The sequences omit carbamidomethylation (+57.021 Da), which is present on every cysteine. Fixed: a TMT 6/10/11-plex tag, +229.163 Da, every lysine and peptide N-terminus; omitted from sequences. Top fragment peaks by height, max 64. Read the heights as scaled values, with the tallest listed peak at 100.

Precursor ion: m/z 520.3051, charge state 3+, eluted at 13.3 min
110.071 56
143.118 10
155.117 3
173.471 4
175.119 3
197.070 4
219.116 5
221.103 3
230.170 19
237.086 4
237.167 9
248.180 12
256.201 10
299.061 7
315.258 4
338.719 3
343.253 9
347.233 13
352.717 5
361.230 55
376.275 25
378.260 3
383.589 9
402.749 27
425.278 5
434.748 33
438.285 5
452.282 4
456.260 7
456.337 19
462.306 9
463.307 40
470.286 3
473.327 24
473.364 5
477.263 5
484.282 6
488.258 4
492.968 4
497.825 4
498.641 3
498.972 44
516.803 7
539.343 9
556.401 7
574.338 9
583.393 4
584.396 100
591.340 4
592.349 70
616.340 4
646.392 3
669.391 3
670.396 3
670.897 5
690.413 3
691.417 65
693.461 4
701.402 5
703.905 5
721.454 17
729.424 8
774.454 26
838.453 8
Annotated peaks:
- 376.275: y1 +K
- 463.307: y2 +S
- 592.349: y3 +E
- 691.417: y4 +V
- 838.453: y5 +M[+15.9949]
- 488.258: y6^2+ +H
- 343.253: b1 +I
- 456.337: b2 +L
- 584.396: b3 +Q
- 721.454: b4 +H
- 361.230: b4^2+
- 434.748: b5^2+ +M[+15.9949]
- 484.282: b6^2+ +V
- 574.338: y3-H2O
- 774.454: y5-CH4SO
- 456.260: y6-CH4SO^2+
- 352.717: b4-NH3^2+
- 315.258: a1
- 556.401: a3
- 693.461: a4
- 498.972: precursor-CH4SO^3+
- 110.071: immonium H
- 230.170: intact tag
Proposed peptides:
  ILQHM[+15.9949]VESK (prob. 99%)
PTMs: oxidation on M5; Molecular formula: C63[13C]8H121N15[15N]2O19S; Theoretical neutral mass: 1557.8954 Da; Bonds covered: 8 of 8; Protein: UTP--glucose-1-phosphate uridylyltransferase (CTHT_0053750, G0SBJ0); Order taken from the database: none

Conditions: Species: Thermochaetoides thermophila. Experimental condition: strain: CGMCC 3.17990; material: mycelium; medium: CCM medium; time: 3 days growth; temperature: 30, 50 and 55 °C mixed in one TMT set; fraction: 8. The proteins had been digested by trypsin. Peptides were fragmented with HCD and the spectra were recorded on Q Exactive Plus.